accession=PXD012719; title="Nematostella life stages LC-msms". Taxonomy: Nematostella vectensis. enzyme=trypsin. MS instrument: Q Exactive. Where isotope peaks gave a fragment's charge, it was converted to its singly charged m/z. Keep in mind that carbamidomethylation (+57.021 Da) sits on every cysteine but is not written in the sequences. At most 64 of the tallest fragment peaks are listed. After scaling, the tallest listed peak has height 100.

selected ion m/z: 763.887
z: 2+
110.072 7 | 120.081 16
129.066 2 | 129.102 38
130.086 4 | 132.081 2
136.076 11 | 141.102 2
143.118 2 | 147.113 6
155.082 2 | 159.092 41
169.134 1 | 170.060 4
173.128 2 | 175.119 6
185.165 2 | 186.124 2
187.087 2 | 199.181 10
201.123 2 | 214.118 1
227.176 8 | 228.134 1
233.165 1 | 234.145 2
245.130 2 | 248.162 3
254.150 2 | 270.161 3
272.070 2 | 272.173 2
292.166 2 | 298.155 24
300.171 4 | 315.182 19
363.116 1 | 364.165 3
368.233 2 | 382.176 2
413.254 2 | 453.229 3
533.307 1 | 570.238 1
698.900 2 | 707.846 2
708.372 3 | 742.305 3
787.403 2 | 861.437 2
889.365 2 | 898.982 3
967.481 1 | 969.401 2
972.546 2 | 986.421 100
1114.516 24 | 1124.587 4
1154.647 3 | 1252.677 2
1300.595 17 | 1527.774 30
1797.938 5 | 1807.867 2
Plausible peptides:
#1 ILWKPFCEMFR (99%)
Cleavages seen: 7 of 10 | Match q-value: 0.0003 | Stretches of unproven order: C7-E8, M9-F10
Peak labels:
120.081 → imm. F
159.092 → imm. W
175.119 → y1
199.181 → a2
227.176 → b2
245.130 → internal PF
272.173 → internal LW-CO
300.171 → internal LW
315.182 → internal WK
413.254 → b3
453.229 → y3
742.305 → y5
889.365 → y6
969.401 → y7-NH3
986.421 → y7
1114.516 → y8
1300.595 → y9